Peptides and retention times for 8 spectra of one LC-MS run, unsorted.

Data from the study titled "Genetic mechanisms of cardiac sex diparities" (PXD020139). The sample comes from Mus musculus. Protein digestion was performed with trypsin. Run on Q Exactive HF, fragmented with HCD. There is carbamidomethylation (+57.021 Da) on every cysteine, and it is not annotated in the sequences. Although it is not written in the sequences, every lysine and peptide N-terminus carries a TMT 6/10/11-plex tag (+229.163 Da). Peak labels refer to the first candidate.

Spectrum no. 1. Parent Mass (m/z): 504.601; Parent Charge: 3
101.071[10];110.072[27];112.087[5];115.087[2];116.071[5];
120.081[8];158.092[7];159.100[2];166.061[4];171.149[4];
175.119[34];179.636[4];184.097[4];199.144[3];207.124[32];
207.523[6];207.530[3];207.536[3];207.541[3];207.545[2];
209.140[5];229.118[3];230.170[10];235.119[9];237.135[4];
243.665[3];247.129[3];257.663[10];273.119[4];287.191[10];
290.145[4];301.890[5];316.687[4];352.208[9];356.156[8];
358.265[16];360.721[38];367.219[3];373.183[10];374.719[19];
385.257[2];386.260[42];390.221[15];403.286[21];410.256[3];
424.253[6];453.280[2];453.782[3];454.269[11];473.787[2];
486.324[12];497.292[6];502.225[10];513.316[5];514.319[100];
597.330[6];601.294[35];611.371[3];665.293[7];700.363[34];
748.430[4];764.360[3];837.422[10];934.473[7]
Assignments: 175.12 y1, 290.15 y2, 665.29 y5, 764.36 y6, 287.19 b1, 386.26 b2, 514.32 b3, 611.37 b4, 748.43 b5, 374.72 b5++, 424.25 b6++, 473.79 b7++, 158.09 y1-NH3, 273.12 y2-NH3, 373.18 y3-CH4SO, 502.23 y4-CH4SO, 601.29 y5-CH4SO, 700.36 y6-CH4SO, 837.42 y7-CH4SO, 934.47 y8-CH4SO, 497.29 b3-NH3, 358.27 a2, 486.32 a3, 171.15 internal VV-CO, 199.14 internal VV, 207.12 internal PH-CO, 209.14 internal HV-CO, 229.12 internal VE, 235.12 internal PH, 237.14 internal HV, 101.07 Q immonium, 110.07 H immonium, 112.09 R-NH3 immonium, 230.17 whole tag
First choice: GVQPHVVEM(ox)DR
Match confidence: 99%
tR = 40.5 min

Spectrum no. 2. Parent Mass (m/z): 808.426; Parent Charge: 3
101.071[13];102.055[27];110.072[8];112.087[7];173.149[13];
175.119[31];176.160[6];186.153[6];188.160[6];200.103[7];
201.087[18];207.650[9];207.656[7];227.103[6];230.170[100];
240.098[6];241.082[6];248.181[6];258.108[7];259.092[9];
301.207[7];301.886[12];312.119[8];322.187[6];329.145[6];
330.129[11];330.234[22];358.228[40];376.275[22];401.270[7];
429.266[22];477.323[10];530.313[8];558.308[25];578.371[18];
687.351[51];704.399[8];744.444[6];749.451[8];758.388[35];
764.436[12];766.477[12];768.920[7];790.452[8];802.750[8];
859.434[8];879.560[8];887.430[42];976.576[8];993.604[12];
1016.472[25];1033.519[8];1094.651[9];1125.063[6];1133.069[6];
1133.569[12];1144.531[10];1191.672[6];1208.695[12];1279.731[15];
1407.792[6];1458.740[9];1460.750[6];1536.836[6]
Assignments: 175.12 y1, 322.19 y2, 766.48 y4, 879.56 y5, 993.60 y6, 1094.65 y7, 1208.70 y8, 1279.73 y9, 1407.79 y10, 704.40 y10++, 1536.84 y11, 768.92 y11++, 1033.52 y16++, 358.23 b1, 429.27 b2, 558.31 b3, 687.35 b4, 758.39 b5, 887.43 b6, 1016.47 b7, 1144.53 b8, 749.45 y4-NH3, 976.58 y6-NH3, 1191.67 y8-NH3, 330.23 a1, 401.27 a2, 530.31 a3, 859.43 a6, 802.75 precursor-NH3+++, 200.10 internal QA, 201.09 internal AE, 240.10 internal EQ-H2O, 241.08 internal EE-H2O, 258.11 internal EQ, 259.09 internal EE, 312.12 internal AEE-H2O, 329.15 internal EQA, 330.13 internal AEE, 101.07 Q immonium, 102.06 E immonium, 112.09 R-NH3 immonium, 230.17 whole tag
First choice: QAEEAEEQANTNLSKFR
Match confidence: 99%
tR = 72.7 min

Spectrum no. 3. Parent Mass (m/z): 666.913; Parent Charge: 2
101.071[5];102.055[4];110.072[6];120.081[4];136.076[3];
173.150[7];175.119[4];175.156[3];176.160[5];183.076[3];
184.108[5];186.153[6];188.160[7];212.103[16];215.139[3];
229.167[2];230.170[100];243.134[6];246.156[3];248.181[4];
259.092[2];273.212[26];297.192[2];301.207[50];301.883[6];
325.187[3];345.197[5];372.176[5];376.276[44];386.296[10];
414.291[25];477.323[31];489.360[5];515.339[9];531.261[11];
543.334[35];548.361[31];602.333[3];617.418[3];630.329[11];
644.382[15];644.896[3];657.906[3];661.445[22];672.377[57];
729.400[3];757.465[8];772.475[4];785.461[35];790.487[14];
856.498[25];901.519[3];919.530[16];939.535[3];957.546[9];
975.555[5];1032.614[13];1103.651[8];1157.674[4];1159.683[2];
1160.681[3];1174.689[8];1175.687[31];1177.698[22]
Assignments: 376.28 y1, 477.32 y2, 548.36 y3, 661.45 y4, 790.49 y5, 919.53 y6, 1032.61 y7, 301.21 b1, 414.29 b2, 543.33 b3, 672.38 b4, 785.46 b5, 856.50 b6, 957.55 b7, 772.48 y5-H2O, 901.52 y6-H2O, 939.54 b7-H2O, 273.21 a1, 386.30 a2, 515.34 a3, 644.38 a4, 757.47 a5, 657.91 precursor-H2O++, 215.14 internal LE-CO, 243.13 internal LE, 259.09 internal EE, 372.18 internal LEE, 102.06 E immonium, 230.17 whole tag
First choice: ALEELATK
Match confidence: 99%
tR = 94.3 min

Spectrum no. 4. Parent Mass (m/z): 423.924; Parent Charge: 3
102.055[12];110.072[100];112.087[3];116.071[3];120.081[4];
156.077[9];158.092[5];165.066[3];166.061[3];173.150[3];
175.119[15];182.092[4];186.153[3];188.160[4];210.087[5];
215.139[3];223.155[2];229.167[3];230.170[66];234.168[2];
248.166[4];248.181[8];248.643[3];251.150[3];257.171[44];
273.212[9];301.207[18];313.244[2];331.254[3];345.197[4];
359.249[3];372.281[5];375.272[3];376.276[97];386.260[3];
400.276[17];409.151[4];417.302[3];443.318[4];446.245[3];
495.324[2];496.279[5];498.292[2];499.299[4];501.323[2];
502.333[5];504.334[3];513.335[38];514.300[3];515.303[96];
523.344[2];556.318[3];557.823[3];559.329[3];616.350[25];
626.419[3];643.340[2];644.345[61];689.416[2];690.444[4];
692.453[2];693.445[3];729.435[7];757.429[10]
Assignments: 376.28 y1, 513.34 y2, 257.17 y2++, 626.42 y3, 301.21 b1, 400.28 b2, 515.30 b3, 644.35 b4, 757.43 b5, 359.25 y1-NH3, 495.32 y2-H2O, 273.21 a1, 372.28 a2, 616.35 a4, 729.44 a5, 223.16 internal LH-CO, 251.15 internal LH, 102.06 E immonium, 110.07 H immonium, 230.17 whole tag
First choice: AVDELHK
Match confidence: 99%
tR = 55.1 min

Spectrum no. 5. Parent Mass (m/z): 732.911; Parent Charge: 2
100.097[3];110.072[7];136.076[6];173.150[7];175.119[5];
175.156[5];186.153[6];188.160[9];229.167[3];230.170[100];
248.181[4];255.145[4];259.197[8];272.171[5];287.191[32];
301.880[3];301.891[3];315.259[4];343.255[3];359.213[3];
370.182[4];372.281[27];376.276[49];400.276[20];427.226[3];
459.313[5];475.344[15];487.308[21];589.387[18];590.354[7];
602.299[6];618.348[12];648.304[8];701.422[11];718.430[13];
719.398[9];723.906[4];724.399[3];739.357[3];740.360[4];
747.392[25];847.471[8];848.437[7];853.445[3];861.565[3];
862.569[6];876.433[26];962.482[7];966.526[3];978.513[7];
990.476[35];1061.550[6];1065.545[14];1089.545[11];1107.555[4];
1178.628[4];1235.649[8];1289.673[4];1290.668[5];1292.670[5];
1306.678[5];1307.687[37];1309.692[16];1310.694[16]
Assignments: 376.28 y1, 475.34 y2, 589.39 y3, 718.43 y4, 847.47 y5, 978.51 y6, 1065.55 y7, 1178.63 y8, 287.19 b1, 400.28 b2, 487.31 b3, 618.35 b4, 747.39 b5, 876.43 b6, 990.48 b7, 1089.55 b8, 259.20 a1, 372.28 a2, 459.31 a3, 590.35 a4, 719.40 a5, 848.44 a6, 962.48 a7, 1061.55 a8, 723.91 precursor-H2O++, 724.40 precursor-NH3++, 230.17 whole tag
First choice: GISMEENVK
Match confidence: 99%
tR = 77.1 min

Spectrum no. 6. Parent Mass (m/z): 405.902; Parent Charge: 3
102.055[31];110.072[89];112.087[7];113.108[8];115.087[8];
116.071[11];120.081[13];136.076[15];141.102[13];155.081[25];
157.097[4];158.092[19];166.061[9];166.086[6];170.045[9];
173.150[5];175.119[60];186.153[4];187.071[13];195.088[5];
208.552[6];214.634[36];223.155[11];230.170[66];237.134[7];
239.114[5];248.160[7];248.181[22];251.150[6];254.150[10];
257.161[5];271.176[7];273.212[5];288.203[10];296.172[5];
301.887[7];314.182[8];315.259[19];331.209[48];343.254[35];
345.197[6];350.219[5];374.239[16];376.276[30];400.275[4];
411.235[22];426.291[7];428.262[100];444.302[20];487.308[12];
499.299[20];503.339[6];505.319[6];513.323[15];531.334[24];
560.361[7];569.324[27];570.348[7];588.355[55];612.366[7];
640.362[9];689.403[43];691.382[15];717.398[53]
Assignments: 175.12 y1, 331.21 y3, 428.26 y4, 214.63 y4++, 499.30 y5, 343.25 b1, 444.30 b2, 531.33 b3, 588.36 b4, 717.40 b5, 158.09 y1-NH3, 257.16 y2-NH3, 314.18 y3-NH3, 411.24 y4-NH3, 426.29 b2-H2O, 513.32 b3-H2O, 570.35 b4-H2O, 315.26 a1, 503.34 a3, 560.36 a4, 689.40 a5, 155.08 internal PG, 157.10 internal GV, 187.07 internal GE, 254.15 internal PGV, 102.06 E immonium, 112.09 R-NH3 immonium, 230.17 whole tag
First choice: LTSGEAPGVR
Match confidence: 99%
tR = 57.5 min

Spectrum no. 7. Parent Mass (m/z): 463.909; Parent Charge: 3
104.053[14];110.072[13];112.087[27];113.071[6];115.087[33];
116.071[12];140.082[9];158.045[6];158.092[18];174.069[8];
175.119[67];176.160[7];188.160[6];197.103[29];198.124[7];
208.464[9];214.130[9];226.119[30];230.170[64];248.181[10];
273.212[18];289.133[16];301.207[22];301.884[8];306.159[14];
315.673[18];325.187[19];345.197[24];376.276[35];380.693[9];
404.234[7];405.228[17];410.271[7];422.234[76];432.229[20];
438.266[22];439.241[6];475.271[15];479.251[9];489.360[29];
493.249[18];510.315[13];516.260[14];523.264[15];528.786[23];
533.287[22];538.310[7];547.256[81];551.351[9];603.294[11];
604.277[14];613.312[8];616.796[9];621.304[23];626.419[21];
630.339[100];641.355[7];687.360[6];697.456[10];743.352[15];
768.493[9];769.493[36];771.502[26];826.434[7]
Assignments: 175.12 y1, 306.16 y2, 405.23 y3, 533.29 y4, 630.34 y5, 315.67 y5++, 422.23 y7++, 523.26 y9++, 345.20 b1, 432.23 b2, 547.26 b3, 604.28 b4, 380.69 b5++, 493.25 b7++, 158.09 y1-NH3, 289.13 y2-NH3, 516.26 y4-NH3, 613.31 y5-NH3, 826.43 y7-NH3, 743.35 b5-NH3, 404.23 a2, 198.12 internal PQ-CO, 214.13 internal GR, 226.12 internal PQ, 325.19 internal PQV, 439.24 internal GRPQ, 104.05 M immonium, 112.09 R-NH3 immonium, 230.17 whole tag
First choice: DSDGRPQVMR
Match confidence: 99%
tR = 33.5 min

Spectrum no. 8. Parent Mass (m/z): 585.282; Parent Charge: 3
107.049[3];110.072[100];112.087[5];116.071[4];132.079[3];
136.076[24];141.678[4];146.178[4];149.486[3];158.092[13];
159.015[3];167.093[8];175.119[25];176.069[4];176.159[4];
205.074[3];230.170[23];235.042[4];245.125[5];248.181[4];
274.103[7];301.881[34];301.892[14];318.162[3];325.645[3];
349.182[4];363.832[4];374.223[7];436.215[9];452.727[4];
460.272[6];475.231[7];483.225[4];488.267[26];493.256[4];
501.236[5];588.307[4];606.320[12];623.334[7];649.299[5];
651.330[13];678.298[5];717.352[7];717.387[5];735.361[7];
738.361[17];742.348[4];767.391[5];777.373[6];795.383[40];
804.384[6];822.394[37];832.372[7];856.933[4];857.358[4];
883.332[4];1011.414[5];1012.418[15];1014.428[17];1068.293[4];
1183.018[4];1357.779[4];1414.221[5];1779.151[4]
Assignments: 175.12 y1, 349.18 y3, 436.22 y4, 606.32 y6, 735.36 y7, 822.39 y8, 374.22 b2, 488.27 b3, 651.33 b4, 738.36 b5, 795.38 b6, 158.09 y1-NH3, 245.13 y2-NH3, 588.31 y6-H2O, 717.35 y7-H2O, 804.38 y8-H2O, 777.37 b6-H2O, 501.24 b8-H2O++, 460.27 a3, 623.33 a4, 767.39 a6, 274.10 internal SEG, 110.07 H immonium, 112.09 R-NH3 immonium, 136.08 Y immonium, 230.17 whole tag
First choice: SGNYSGHSEGISSSR
Match confidence: 99%
tR = 29.2 min